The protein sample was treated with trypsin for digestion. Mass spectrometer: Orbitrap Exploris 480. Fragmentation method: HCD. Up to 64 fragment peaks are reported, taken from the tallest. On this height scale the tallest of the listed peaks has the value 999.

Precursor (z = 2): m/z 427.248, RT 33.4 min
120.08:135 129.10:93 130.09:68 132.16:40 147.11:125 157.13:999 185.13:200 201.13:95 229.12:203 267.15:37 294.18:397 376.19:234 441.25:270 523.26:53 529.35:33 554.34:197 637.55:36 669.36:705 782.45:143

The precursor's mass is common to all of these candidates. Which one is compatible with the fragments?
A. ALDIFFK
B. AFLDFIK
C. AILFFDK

A, peptide ALDIFFK.

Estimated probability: 0.99
Assigned peaks: {"120.08": "imm(F)", "129.10": "y1-H2O", "130.09": "y1-NH3", "147.11": "y1", "157.13": "a2", "185.13": "b2", "201.13": "LD-CO internal", "229.12": "LD internal", "294.18": "y2", "376.19": "DIF internal", "441.25": "y3", "554.34": "y4", "669.36": "y5", "782.45": "y6"}